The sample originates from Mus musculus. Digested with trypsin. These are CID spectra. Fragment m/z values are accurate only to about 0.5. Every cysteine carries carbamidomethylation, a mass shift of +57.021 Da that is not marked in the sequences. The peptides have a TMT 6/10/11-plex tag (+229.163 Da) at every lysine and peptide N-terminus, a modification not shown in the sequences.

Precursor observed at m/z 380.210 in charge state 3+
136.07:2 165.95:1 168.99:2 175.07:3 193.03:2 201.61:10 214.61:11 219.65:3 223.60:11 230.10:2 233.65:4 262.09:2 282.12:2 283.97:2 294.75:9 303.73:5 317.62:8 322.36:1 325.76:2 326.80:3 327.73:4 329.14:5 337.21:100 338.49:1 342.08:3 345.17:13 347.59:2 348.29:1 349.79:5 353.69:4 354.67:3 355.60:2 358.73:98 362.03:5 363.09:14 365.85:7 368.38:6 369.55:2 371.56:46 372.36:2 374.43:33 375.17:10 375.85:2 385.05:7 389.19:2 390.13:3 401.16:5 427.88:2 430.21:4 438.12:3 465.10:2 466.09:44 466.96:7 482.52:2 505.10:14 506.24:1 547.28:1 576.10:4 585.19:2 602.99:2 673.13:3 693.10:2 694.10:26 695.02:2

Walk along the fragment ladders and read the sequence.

Precursor m/z 380.210 at 3+ works out to 1137.608 Da neutral mass.

y series, read from the C-terminus, beginning at water plus a proton (19.018):
y1 175.07: +156.05 = R
y3 390.13: +215.06 = a gap that may be N + T, or Q + S (this step gives no order)
y4 505.10: +114.97 = D
y5 576.10: +71.00 = A
y6 673.13: +97.03 = P
From the final y ion to the full peptide (MH+): 465.49 = a gap that may be H + V, after taking off the terminal +229.16 (this step gives no order)

b ladder, starting at 1.007 for a proton, read from the N-terminus:
b1 329.14: +328.13 = V with the terminal +229.16
b2 466.09: +136.95 = H

That gives VHPAD[215.06]R; these steps do not settle the rest.

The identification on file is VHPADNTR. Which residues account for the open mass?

NT accounts for the 215.06 gap (calc. 215.091).
Total: 1137.609 Da calculated, 1137.608 Da from the precursor.

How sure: 95%
Peak annotations: 175.07 [y1]; 317.62 [b4++]; 329.14 [b1]; 337.21 [y6++]; 374.43 [precursor-H2O+++]; 375.17 [b5++]; 390.13 [y3]; 438.12 [a2]; 466.09 [b2]; 466.96 [b2 iso1]; 505.10 [y4]; 506.24 [y4 iso1]; 576.10 [y5]; 673.13 [y6]